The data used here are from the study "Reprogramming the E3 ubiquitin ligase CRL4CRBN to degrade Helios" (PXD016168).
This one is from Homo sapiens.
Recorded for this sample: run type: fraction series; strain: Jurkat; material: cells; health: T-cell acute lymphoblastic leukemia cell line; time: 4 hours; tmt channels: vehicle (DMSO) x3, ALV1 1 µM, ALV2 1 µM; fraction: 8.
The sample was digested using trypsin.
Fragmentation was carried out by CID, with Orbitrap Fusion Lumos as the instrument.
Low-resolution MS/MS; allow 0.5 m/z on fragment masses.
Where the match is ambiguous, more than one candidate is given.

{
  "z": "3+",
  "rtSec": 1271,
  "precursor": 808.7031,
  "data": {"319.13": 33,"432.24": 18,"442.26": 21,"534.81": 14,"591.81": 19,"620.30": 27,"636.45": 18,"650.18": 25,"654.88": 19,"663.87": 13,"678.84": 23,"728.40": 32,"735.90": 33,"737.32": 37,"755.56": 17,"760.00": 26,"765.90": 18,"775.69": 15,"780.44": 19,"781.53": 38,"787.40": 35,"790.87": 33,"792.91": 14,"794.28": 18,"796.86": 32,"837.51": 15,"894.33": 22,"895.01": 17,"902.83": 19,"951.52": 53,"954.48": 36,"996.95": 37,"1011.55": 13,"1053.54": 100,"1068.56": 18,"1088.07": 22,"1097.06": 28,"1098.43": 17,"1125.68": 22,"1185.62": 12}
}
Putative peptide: [+229.1629]-HSSGGGGGGAGGGGGSM[+15.9949]GGGGSGFISGR (99%)
Modified residues: a TMT 6/10/11-plex tag on the N-terminus and oxidation on M17 | Formula: C92[13C]4H151N34[15N]O37S | Monoisotopic mass: 2423.0835 Da | Precursor error: +1.6 ppm | Cleavages seen: 16 of 27 | Protein match: Protein AF-17 (MLLT6, P55198) | Organism: Homo sapiens | Order not shown by the fragments: H1-G9, G21-S22, G23-F24, G27-R28
Labelled peaks: b25++ = 1053.54; y11 = 951.52; b24++ = 996.95; b17++ = 737.32; b10 = 954.48; y18++ = 735.90; y3 = 319.13; b17-H2O++ = 728.40; b26++ = 1097.06; b15++ = 620.30; y15++ = 650.18; y16++ = 678.84; y10 = 894.33; b27++ or b13 = 1125.68; b26-H2O++ = 1088.07; b9++ = 442.26; b14++ = 591.81; y8 = 780.44; b16-H2O++ = 654.88; y4 = 432.24; b18++ = 765.90; y6 = 636.45; b19++ = 794.28; b12 = 1068.56; y12 = 1098.43; b22++ = 895.01; y9 = 837.51; b12++ = 534.81; b16++ = 663.87; b11 = 1011.55; y13 = 1185.62